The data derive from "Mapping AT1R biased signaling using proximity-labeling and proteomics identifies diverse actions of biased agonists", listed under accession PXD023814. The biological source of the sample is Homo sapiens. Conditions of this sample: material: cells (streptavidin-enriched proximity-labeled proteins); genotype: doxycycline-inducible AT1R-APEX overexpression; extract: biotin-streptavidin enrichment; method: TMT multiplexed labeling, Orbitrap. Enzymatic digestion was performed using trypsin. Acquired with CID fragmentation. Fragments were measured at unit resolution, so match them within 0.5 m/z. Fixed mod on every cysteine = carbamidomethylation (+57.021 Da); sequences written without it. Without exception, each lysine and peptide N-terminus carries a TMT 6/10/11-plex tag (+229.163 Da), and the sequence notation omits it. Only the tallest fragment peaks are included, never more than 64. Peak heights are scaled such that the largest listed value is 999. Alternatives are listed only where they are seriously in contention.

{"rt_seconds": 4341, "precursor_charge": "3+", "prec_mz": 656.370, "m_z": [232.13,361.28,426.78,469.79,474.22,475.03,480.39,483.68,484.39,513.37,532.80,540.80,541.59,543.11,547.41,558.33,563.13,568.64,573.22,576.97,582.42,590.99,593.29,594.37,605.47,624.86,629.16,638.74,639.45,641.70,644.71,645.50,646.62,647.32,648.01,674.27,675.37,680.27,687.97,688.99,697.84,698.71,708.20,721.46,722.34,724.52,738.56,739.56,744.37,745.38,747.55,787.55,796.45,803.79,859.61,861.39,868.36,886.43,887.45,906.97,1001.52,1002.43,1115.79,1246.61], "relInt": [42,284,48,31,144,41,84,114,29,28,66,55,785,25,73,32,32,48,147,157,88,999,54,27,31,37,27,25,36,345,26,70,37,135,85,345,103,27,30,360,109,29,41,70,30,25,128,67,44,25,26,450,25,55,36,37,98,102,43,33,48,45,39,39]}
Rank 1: LHIQMNDVITVIEGR (99%)
Calculated monoisotopic mass: 1966.0873 Da
Backbone bonds with an ion: 11 of 14
Protein match: Activated CDC42 kinase 1 (TNK2, Q07912)
Protein's organism: Homo sapiens
Neutral mass: 1966.088 Da
Fragment assignments: y2 232.13; y3 or b4++ 361.28; b5++ 426.78; y4 474.22; y4 13C 475.03; b2 480.39; b6++ 483.68; b7++ 541.59; y10++ 558.33; y5 573.22; b8++ 590.99; b3 593.29; b3 13C 594.37; b9++ 647.32; y6 674.27; y6 13C 675.37; y12++ 687.97; b10-H2O++ 688.99; b10++ 697.84; b4 721.46; b4 13C 722.34; b11-H2O++ 738.56; y13++ 744.37; b11++ 747.55; y7 787.55; b13++ 868.36; y8 886.43; y8 13C 887.45; y9 1001.52; y11 1246.61